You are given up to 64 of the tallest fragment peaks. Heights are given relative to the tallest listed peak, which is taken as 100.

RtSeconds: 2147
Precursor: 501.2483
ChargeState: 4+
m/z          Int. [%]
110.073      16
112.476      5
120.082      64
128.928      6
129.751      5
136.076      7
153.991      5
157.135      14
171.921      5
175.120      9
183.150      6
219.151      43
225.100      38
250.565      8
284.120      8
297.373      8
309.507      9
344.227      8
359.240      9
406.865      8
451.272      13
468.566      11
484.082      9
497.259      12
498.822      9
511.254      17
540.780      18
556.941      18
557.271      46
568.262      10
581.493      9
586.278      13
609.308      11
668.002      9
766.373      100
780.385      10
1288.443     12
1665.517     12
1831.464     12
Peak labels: 766.373 = y14++; 120.082 = F immonium; 219.151 = a2; 225.100 = SH internal; 556.941 = y15+++; 540.780 = y9++; 511.254 = y14+++; 110.073 = H immonium; 586.278 = b16+++; 497.259 = y8++; 468.566 = y12+++; 609.308 = y10++; 780.385 = y6; 175.120 = y1; 359.240 = y3; 136.076 = Y immonium
Top hit: FVSHGAGEHSGRYEELAR, probability 99%
Theoretical neutral mass: 2000.9453 Da
Precursor mass error: +9.4 ppm
Source protein: Monoglyceride lipase (MGLL, Q99685)
Residues the ladder does not order: F1-S3, G5-A6, G7-E8, G11-R12, Y13-E15

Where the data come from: Material from Homo sapiens was analysed. Precursor fragmentation: HCD.